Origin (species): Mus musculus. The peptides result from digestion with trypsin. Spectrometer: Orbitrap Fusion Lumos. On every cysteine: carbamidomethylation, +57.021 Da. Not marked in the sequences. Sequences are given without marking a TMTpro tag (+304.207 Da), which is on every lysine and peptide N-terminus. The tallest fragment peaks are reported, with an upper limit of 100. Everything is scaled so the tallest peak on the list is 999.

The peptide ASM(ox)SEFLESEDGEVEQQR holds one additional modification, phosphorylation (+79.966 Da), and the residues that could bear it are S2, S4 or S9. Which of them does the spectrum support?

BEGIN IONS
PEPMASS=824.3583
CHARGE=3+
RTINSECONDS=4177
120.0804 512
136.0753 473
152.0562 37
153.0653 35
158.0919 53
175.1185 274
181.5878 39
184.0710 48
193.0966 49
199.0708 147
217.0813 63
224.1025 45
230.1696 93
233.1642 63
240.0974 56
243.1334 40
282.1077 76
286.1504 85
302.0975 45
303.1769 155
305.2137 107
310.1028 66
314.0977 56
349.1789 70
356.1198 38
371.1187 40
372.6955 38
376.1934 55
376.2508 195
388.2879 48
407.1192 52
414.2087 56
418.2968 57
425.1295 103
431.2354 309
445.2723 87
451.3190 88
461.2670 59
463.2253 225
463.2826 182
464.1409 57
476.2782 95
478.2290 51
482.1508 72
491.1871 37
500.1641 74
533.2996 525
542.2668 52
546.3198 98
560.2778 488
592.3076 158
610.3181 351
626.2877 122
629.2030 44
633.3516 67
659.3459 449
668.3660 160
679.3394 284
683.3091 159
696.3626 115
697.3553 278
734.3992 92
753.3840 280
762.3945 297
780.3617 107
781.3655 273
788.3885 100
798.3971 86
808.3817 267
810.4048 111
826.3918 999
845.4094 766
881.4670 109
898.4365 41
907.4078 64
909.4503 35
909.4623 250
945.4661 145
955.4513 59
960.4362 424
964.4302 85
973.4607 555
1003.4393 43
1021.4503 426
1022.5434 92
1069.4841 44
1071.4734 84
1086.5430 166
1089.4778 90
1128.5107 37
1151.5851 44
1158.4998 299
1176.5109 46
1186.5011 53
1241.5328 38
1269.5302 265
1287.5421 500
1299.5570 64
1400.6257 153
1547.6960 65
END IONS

ion(s): b4 at 697.3553, b5 at 826.3918 and b6 at 973.4607 | fits: S9 | does not fit: S4. Placement on S9 fits b3 at 610.3181, b5 at 826.3918 and b6 at 973.4607; placement on S2 does not. It is on S9, making the peptide ASM(ox)SEFLES(ph)EDGEVEQQR.

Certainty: firm, 99%
What each peak is: imm. F at 120.0804, y1-NH3 at 158.0919, y1 at 175.1185, int SE-H2O at 199.0708, int SE at 217.0813, int LE at 243.1334, y2-NH3 at 286.1504, int EDG at 302.0975, y2 at 303.1769, cleaved tag at 305.2137, b1 at 376.2508, y3-NH3 at 414.2087, y3 at 431.2354, b2-H2O at 445.2723, b2 at 463.2826, y4-H2O at 542.2668, b3-CH4SO at 546.3198, y4 at 560.2778, b3-H2O at 592.3076, b3 at 610.3181, b4-CH4SO at 633.3516, y5 at 659.3459, b4-H2O at 679.3394, b4 at 697.3553, b5-CH4SO at 762.3945, y6 at 788.3885, a5 at 798.3971, b5-H2O at 808.3817, b5 at 826.3918, y7 at 845.4094, b6-CH4SO at 909.4623, a6 at 945.4661, b6-H2O at 955.4513, y8 at 960.4362, b6 at 973.4607, b7-CH4SO at 1022.5434, y9-H2O at 1071.4734, b7 at 1086.5430, y9 at 1089.4778, b8-CH4SO at 1151.5851, y10-H3PO4 at 1158.4998, y11-H3PO4 at 1287.5421, y12-H3PO4 at 1400.6257, y13-H3PO4 at 1547.6960